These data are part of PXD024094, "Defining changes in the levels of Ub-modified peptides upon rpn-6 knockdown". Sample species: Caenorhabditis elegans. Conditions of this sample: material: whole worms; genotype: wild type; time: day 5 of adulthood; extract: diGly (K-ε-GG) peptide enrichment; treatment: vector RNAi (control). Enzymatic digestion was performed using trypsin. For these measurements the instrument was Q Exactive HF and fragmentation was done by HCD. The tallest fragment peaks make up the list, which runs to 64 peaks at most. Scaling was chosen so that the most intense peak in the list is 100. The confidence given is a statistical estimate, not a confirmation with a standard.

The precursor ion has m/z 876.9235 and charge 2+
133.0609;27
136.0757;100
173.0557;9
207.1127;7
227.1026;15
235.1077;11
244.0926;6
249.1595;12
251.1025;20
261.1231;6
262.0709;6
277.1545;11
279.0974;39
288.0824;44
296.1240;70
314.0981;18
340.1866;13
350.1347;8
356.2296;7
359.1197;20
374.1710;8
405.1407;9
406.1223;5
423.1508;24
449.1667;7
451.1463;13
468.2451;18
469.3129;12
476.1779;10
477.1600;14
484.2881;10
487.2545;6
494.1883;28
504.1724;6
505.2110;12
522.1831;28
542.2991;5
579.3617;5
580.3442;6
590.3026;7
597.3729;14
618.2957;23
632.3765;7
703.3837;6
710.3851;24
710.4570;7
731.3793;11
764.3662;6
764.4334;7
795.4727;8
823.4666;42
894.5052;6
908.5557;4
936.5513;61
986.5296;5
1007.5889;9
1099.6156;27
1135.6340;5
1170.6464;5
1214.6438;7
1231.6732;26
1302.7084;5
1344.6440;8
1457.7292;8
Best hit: GDDYAPELQK[GG]LIYN
Confidence: secure, 99%
PTMs: a diglycine remnant of ubiquitin on K10 | Molecular formula: C78H117N19O27 | Calculated mass: 1751.8366 Da | Error: -2.4 ppm | Explained intensity: 59% | Cleavages seen: 8 of 13 | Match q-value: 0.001 | Protein: UV excision repair protein RAD23 (rad-23, Q23451) | Residues: 37-50 | Taxon: Caenorhabditis elegans | Observed mass: 1751.832 Da | Peptide ends: one end was not made by the enzyme | Order not shown by the fragments: G1-D2, P6-Q9, K10-L11
What each peak is: {"133.0609": "y1", "296.1240": "y2", "764.4334": "y5", "1231.6732": "y9", "1302.7084": "y10", "173.0557": "b2", "288.0824": "b3", "451.1463": "b4", "522.1831": "b5", "1344.6440": "b11", "1457.7292": "b12", "279.0974": "y2-NH3", "1214.6438": "y9-NH3", "504.1724": "b5-H2O", "423.1508": "a4", "494.1883": "a5", "340.1866": "PEL internal", "350.1347": "DYA internal", "468.2451": "PELQ internal", "469.3129": "K[GG]LI internal", "484.2881": "LQK[GG] internal", "597.3729": "LQK[GG]L internal", "632.3765": "K[GG]LIY internal", "710.3851": "PELQK[GG] internal", "823.4666": "PELQK[GG]L internal", "136.0757": "Imm-Y"}